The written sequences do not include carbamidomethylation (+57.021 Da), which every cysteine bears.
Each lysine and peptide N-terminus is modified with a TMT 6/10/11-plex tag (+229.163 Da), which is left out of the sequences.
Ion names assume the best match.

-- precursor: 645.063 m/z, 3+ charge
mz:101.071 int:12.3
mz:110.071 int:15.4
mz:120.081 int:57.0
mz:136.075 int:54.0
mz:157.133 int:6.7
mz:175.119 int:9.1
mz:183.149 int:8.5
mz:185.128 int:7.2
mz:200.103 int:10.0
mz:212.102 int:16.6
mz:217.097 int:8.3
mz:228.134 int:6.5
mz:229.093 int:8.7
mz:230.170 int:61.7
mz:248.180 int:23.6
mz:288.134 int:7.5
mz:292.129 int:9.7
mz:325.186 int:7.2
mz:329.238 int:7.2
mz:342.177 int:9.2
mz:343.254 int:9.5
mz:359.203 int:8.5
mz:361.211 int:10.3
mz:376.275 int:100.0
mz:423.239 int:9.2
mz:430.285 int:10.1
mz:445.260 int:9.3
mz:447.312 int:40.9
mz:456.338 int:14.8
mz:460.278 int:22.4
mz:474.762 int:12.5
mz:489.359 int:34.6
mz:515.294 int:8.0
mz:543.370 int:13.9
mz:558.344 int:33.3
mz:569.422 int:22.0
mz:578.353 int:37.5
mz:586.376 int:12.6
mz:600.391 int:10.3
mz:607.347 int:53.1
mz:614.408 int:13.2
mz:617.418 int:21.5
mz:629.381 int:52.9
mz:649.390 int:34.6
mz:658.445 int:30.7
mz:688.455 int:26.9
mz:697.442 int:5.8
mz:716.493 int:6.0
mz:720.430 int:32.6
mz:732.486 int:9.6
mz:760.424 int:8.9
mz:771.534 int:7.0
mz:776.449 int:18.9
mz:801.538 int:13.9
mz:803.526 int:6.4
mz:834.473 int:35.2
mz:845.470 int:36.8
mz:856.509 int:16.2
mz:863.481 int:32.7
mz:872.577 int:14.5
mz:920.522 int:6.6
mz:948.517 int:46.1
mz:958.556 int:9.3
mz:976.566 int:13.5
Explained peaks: [(376.275, "y1+ +K"), (489.359, "y2+ +I"), (617.418, "y3+ +Q"), (688.455, "y4+ +A"), (801.538, "y5+ +L"), (872.577, "y6+ +A"), (361.211, "b1+ +M"), (460.278, "b2+ +V"), (607.347, "b3+ +F"), (720.430, "b4+ +I"), (834.473, "b5+ +N"), (948.517, "b6+ +N"), (600.391, "y3-NH3+"), (920.522, "a6+"), (342.177, "int. INN"), (101.071, "imm(Q)"), (120.081, "imm(F)"), (230.170, "intact tag")]
Assignment: MVFINNIALAQIK
Confidence in the match: confident
Elemental formula: C84[13C]8H155N19[15N]2O21S | Matched intensity: 43% | Cleavages seen: 12 of 12 | Protein: Leucine-rich PPR motif-containing protein, mitochondrial (LRPPRC, P42704)

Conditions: Biological source: Homo sapiens. Sample conditions: run type: fraction series; material: synovial tissue; mixed groups: rheumatoid arthritis pools and osteoarthritis pools; extract: high pH reversed-phase peptide fraction. Digestion enzyme: trypsin. How were the spectra acquired? On Q Exactive, using HCD.